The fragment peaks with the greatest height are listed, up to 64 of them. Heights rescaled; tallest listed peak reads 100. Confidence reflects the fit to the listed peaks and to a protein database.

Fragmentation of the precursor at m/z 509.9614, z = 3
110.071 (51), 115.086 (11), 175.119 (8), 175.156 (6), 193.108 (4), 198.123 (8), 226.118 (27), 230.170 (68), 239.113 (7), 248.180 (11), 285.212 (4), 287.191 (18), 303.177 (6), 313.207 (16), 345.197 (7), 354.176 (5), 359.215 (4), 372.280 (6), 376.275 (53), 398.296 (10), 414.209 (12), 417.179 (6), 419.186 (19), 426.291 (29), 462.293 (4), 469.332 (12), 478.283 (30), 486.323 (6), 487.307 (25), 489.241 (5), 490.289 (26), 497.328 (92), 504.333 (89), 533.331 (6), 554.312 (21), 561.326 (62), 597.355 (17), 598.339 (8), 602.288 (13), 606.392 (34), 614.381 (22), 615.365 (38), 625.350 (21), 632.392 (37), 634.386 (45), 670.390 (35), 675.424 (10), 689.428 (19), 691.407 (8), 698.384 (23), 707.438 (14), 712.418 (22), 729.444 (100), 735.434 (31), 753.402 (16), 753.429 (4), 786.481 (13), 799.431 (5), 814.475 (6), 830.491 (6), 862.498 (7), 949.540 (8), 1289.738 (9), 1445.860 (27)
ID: [+229.1629]-M[+15.9949]LAHTPQQK[+229.1629] (0.99)
Formula: C61[13C]8H116N16[15N]2O18S | Theoretical neutral mass: 1526.8645 Da | Precursor mass error: -1.4 ppm | Cleavages seen: 7 of 8 | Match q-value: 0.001 | Protein: CCR4-NOT transcription complex subunit 1 (Cnot1, Q6ZQ08) | Residues: 2050-2058 | Measured neutral mass: 1526.862 Da
Ion assignments: 376.28 = y1, 504.33 = y2, 632.39 = y3, 729.44 = y4, 830.49 = y5, 490.29 = b2, 561.33 = b3, 698.38 = b4, 799.43 = b5, 486.32 = y2-H2O, 487.31 = y2-NH3, 614.38 = y3-H2O, 615.37 = y3-NH3, 712.42 = y4-NH3, 949.54 = y6-H2O, 426.29 = b2-CH4SO, 497.33 = b3-CH4SO, 634.39 = b4-CH4SO, 735.43 = b5-CH4SO, 462.29 = a2, 533.33 = a3, 670.39 = a4, 198.12 = internal PQ-CO, 226.12 = internal PQ, 239.11 = internal HT, 354.18 = internal PQQ, 110.07 = imm(H), 230.17 = cleaved tag

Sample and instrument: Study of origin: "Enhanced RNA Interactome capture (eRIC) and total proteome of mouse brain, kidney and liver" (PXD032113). Taxon: Mus musculus. The sample: strain: C57BL/6J; genotype: wild type. Proteolysis: trypsin. MS used: Orbitrap Fusion Lumos.